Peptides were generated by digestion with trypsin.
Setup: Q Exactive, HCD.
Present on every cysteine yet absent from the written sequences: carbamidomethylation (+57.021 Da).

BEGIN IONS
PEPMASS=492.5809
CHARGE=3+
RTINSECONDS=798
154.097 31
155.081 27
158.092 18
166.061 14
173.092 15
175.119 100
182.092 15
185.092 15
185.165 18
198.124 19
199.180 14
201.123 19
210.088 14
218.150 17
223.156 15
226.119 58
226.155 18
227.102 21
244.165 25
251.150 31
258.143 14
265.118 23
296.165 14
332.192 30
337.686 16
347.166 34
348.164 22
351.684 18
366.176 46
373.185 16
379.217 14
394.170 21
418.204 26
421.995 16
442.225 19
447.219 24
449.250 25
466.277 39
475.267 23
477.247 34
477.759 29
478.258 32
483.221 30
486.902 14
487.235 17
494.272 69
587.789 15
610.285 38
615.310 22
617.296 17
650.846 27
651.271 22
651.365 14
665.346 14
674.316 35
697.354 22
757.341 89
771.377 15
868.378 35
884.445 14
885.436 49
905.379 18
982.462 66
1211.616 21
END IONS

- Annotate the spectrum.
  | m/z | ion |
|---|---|
| 218.150 | y2 |
| 332.192 | y3 |
| 447.219 | y4 |
| 610.285 | y5 |
| 757.341 | y6 |
| 982.462 | y8 |
| 674.316 | y11 2+ |
| 494.272 | b4 |
| 296.165 | b5 2+ |
| 201.123 | y2-NH3 |
| 868.378 | y7-NH3 |
| 483.221 | y8-NH3 2+ |
| 226.119 | b2-H2O |
| 227.102 | b2-NH3 |
| 477.247 | b4-NH3 |
| 351.684 | b6-NH3 2+ |
| 466.277 | a4 |
| 486.902 | precursor-NH3 3+ |
| 366.176 | internal-DIH |
| 373.185 | internal-PQF |
| 487.235 | precursor-NH3 3+ 13C |

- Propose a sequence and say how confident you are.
  KDIHPQFYDNAK [0.99]

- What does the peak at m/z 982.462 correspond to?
  Peak at m/z 982.462, assigned y8: the last 8 residues (PQFYDNAK), charge 1+.

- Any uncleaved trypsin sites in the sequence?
  Uncut after K1; total 1.